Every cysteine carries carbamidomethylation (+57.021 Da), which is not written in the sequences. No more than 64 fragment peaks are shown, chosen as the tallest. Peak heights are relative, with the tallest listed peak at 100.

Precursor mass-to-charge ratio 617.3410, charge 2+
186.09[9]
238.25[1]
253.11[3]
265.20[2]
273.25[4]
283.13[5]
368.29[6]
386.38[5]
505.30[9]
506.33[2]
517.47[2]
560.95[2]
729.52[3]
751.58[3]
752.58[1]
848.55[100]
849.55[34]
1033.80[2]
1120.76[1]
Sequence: LSGKPFVGCLR
Confidence: very strong
Modifications: only the fixed ones
Molecular formula: C55H92N16O14S
Error: -2.0 ppm
Intensity explained: 86%
Bond coverage: 4 of 10
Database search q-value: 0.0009
Observed mass: 1232.667 Da
Order not fixed by the main ion series: S2-K4, F6-V7, G8-R11
Fragment annotation: 368.29 (b4-H2O), 386.38 (b4), 505.30 (y4), 506.33 (y4 isotope), 560.95 (y10 2+), 729.52 (b7), 751.58 (y6), 752.58 (y6 isotope), 848.55 (y7), 849.55 (y7 isotope), 1120.76 (y10)

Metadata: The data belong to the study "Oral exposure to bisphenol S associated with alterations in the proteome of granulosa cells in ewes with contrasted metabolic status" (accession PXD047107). Organism(s): Ovis aries. Protein digestion was performed with trypsin. Mass spectrometer used: LTQ Orbitrap Velos. Fragment masses are of low resolution, good to about 0.5 m/z.